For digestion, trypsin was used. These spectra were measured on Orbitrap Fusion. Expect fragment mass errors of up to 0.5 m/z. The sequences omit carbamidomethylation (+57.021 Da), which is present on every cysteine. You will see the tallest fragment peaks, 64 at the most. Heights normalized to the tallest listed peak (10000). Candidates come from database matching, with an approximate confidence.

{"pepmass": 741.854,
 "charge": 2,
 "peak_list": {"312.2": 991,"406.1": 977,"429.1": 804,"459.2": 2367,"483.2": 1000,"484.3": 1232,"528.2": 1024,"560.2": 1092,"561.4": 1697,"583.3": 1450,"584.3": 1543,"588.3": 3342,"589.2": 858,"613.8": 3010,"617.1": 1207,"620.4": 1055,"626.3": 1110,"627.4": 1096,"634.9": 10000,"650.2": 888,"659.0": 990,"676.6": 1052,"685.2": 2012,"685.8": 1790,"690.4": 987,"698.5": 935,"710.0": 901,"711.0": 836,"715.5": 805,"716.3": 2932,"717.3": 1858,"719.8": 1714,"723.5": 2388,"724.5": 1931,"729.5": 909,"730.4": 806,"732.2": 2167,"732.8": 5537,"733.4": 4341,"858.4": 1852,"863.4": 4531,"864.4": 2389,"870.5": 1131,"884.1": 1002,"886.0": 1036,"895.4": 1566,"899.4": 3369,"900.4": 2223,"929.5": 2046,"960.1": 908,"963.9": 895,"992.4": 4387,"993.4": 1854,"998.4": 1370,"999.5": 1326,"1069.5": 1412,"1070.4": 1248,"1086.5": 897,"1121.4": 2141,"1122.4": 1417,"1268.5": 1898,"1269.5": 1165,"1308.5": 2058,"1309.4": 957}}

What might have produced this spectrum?
LTFEEFQEFHR 99%

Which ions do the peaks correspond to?
312.2 (y2 +HR); 459.2 (y3 +F); 588.3 (y4 +E); 716.3 (y5 +Q); 863.4 (y6 +F); 992.4 (y7 +E); 1121.4 (y8 +E); 561.4 (y8++); 1268.5 (y9 +F); 634.9 (y9++); 895.4 (b7); 1308.5 (b10 +EFH); 732.8 (precursor-H2O++); 589.2 (y4 isotope); 864.4 (y6 isotope); 993.4 (y7 isotope); 1122.4 (y8 isotope); 1269.5 (y9 isotope); 1309.4 (b10 isotope)

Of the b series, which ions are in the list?
b7 and b10.

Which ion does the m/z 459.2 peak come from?
m/z 459.2 represents y3, namely the last 3 residues (FHR), charge 1+.

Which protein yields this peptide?
Peptidase M16C associated domain-containing protein (KP509_22G008200, A0A8T2S2I4), residues 301 to 311; it is shared, with other genes numbering 4.

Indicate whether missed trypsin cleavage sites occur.
Zero.